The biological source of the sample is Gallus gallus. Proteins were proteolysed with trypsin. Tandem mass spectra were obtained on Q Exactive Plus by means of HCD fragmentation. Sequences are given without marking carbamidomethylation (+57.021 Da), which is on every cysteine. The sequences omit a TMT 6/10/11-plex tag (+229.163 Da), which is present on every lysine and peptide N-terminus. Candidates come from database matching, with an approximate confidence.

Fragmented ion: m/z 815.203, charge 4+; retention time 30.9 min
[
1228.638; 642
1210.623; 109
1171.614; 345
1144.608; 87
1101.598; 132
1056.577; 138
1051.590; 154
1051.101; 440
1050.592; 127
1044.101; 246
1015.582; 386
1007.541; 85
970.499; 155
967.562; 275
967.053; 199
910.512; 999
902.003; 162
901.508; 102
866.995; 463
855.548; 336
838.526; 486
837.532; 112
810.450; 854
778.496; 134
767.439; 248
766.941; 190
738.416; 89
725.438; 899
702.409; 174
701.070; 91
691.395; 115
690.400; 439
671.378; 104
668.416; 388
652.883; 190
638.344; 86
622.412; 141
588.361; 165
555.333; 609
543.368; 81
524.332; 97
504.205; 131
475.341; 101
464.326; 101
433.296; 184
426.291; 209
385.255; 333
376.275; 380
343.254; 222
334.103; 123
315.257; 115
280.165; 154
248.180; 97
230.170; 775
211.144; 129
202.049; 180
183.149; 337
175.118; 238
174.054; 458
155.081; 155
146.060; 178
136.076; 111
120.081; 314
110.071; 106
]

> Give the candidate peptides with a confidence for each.
PVELGLW(diox)DGPLSLSEVEQKPAHPLR
Match probability: 0.90

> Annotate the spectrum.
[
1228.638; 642 b9+
1210.623; 109 y19++
1171.614; 345 b8+
1144.608; 87 unassigned
1101.598; 132 y18++
1056.577; 138 b7+
1051.590; 154 unassigned
1051.101; 440 unassigned
1050.592; 127 unassigned
1044.101; 246 y17++
1015.582; 386 y16++
1007.541; 85 unassigned
970.499; 155 unassigned
967.562; 275 y15++ isotope
967.053; 199 y15++
910.512; 999 y14++
902.003; 162 y14-NH3++
901.508; 102 y14-H2O++
866.995; 463 y13++
855.548; 336 unassigned
838.526; 486 b6+
837.532; 112 unassigned
810.450; 854 y12++
778.496; 134 unassigned
767.439; 248 y11++ isotope
766.941; 190 y11++
738.416; 89 unassigned
725.438; 899 b5+
702.409; 174 y10++
701.070; 91 unassigned
691.395; 115 unassigned
690.400; 439 y6+
671.378; 104 unassigned
668.416; 388 b4+
652.883; 190 y9++
638.344; 86 unassigned
622.412; 141 unassigned
588.361; 165 y8++
555.333; 609 b3+
543.368; 81 unassigned
524.332; 97 y7++
504.205; 131 int. GLW(diox)D
475.341; 101 unassigned
464.326; 101 unassigned
433.296; 184 unassigned
426.291; 209 b2+
385.255; 333 y3+
376.275; 380 unassigned
343.254; 222 unassigned
334.103; 123 int. W(diox)D
315.257; 115 unassigned
280.165; 154 unassigned
248.180; 97 unassigned
230.170; 775 whole tag
211.144; 129 int. PL
202.049; 180 unassigned
183.149; 337 int. PL-CO
175.118; 238 y1+
174.054; 458 unassigned
155.081; 155 int. GP
146.060; 178 unassigned
136.076; 111 unassigned
120.081; 314 unassigned
110.071; 106 Imm-H
]

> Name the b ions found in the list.
b2, b3, b4, b5, b6, b7, b8 and b9.